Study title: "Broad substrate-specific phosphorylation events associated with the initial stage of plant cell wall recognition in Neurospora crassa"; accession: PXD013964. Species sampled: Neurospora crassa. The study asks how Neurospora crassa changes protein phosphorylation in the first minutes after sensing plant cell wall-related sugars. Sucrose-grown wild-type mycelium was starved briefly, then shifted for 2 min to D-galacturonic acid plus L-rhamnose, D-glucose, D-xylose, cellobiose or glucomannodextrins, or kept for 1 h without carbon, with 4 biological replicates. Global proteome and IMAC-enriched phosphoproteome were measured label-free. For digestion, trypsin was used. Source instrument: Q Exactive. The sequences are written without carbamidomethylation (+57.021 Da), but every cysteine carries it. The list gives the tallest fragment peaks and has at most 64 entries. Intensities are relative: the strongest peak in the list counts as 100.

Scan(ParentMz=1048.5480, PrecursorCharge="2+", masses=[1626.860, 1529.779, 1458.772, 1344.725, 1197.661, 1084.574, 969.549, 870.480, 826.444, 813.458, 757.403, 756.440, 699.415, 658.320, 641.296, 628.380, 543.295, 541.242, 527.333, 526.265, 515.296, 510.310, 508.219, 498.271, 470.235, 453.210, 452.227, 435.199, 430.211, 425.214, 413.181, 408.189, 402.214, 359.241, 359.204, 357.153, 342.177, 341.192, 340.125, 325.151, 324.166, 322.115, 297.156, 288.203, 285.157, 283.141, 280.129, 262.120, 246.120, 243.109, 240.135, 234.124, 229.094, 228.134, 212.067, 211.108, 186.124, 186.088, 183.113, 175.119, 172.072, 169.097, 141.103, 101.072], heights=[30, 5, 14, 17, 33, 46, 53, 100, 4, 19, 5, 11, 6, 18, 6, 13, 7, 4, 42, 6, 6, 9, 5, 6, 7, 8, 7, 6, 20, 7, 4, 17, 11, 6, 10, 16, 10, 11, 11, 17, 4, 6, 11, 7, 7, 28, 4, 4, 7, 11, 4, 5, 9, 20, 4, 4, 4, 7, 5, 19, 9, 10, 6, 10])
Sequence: LNGGQPANFLDVGGGATPAAIR (prob. 99%)
Modified residues: none | Elemental formula: C91H146N28O29 | Monoisotopic mass: 2095.0811 Da | Precursor mass error: +0.2 ppm | Matched intensity: 81% | Cleavages seen: 18 of 21 | Species: Neurospora crassa | Observed mass: 2095.081 Da | Order not shown by the fragments: L1-N2, P6-A7, P18-A19
What each peak is: 101.072 = Q immonium; 141.103 = PA-CO internal; 169.097 = PA internal; 172.072 = NG internal; 175.119 = y1; 186.088 = GQ internal; 211.108 = b2-NH3; 228.134 = b2; 229.094 = NGG internal; 234.124 = NF-CO internal; 240.135 = PAA internal; 243.109 = GGQ internal; 262.120 = NF internal; 283.141 = GQP internal; 285.157 = b3; 288.203 = y2; 297.156 = QPA internal; 324.166 = b4-H2O; 325.151 = b4-NH3; 342.177 = b4; 357.153 = NGGQ internal; 359.241 = y3; 430.211 = PANF internal; 452.227 = b5-H2O; 453.210 = b5-NH3; 470.235 = b5; 527.333 = y5; 543.295 = PANFL internal; 628.380 = y6; 658.320 = PANFLD internal; 699.415 = y7; 756.440 = y8; 813.458 = y9; 870.480 = y10; 969.549 = y11; 1084.574 = y12; 1197.661 = y13; 1344.725 = y14; 1458.772 = y15; 1626.860 = y17